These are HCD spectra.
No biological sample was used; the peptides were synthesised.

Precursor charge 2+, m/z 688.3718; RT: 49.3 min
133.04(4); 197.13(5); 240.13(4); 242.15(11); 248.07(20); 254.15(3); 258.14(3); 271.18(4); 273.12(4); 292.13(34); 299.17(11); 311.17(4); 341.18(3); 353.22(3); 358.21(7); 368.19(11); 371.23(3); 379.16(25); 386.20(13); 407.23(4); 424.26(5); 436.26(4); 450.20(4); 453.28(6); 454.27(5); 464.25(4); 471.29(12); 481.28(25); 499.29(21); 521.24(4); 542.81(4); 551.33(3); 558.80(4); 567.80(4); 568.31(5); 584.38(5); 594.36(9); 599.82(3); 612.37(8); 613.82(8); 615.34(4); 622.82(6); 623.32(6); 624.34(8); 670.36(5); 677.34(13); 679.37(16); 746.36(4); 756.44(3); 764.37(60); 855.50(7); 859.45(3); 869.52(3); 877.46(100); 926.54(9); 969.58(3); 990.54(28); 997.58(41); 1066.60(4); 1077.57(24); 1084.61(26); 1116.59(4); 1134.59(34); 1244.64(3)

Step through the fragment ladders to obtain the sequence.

Precursor (2+) at m/z 688.3718: neutral mass 1374.729 Da.

For the y series, read from the C-terminus and start from water plus a proton (19.018):
y2 292.13: +273.11 = a gap that may be C(+57.02) + L/I, or S + W (this step gives no order)
y3 379.16: +87.03 = S
y4 450.20: +71.04 = A
y5 521.24: +71.04 = A
y6 677.34: +156.10 = R
y7 764.37: +87.03 = S
y8 877.46: +113.09 = L/I
y9 990.54: +113.08 = L/I
y10 1077.57: +87.03 = S
y11 1134.59: +57.02 = G
Spacing between the final y ion and MH+: 241.15 = a gap that may be L/I + Q (this step gives no order)

Reading from the N-terminal end, the b series starts at a proton (1.007):
b ion 242.15: +241.14 = a gap that may be L/I + Q (this step gives no order)
b ion 299.17: +57.02 = G
b ion 386.20: +87.03 = S
b ion 499.29: +113.09 = L/I
b ion 612.37: +113.08 = L/I
b ion 855.50: +243.13 = a gap that may be D + K, or R + S (this step gives no order)
b ion 926.54: +71.04 = A
b ion 997.58: +71.04 = A
b ion 1084.61: +87.03 = S
b ion 1244.64: +160.03 = C(+57.02)
Between the last b ion and the whole peptide (MH+ - H2O): 113.09 = L/I

So far the sequence reads [gap 241.14]GSLLSRAASC[+57.0215]L, with masses in place of the unread parts. Any L could be I.

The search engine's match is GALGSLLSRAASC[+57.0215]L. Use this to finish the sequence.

GAL weighs 241.143, for the gap of 241.14.
The whole peptide comes to 1374.729 Da, against 1374.729 measured.

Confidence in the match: 99%
What each peak is: 292.13 [y(2)], 379.16 [y(3)], 450.20 [y(4)], 521.24 [y(5)], 677.34 [y(6)], 764.37 [y(7)], 877.46 [y(8)], 990.54 [y(9)], 1077.57 [y(10)], 1134.59 [y(11)], 567.80 [y(11)^2+], 624.34 [y(12)^2+], 242.15 [b(3)], 299.17 [b(4)], 386.20 [b(5)], 499.29 [b(6)], 612.37 [b(7)], 855.50 [b(9)], 926.54 [b(10)], 997.58 [b(11)], 1084.61 [b(12)], 542.81 [b(12)^2+], 1244.64 [b(13)], 622.82 [b(13)^2+], 746.36 [y(7)-18], 859.45 [y(8)-18], 1116.59 [y(11)-18], 558.80 [y(11)-18^2+], 615.34 [y(12)-18^2+], 368.19 [b(5)-18], 481.28 [b(6)-18], 594.36 [b(7)-18], 1066.60 [b(12)-18], 613.82 [b(13)-18^2+], 271.18 [a(4)], 358.21 [a(5)], 471.29 [a(6)], 584.38 [a(7)], 969.58 [a(11)], 679.37 [prec-18^2+], 240.13 [int LGS-18], 248.07 [int SC[+57.0215]], 258.14 [int LGS], 371.23 [int LGSL], 133.04 [C(cam) immonium], 568.31 [y(11)^2+ 13C], 623.32 [b(13)^2+ 13C]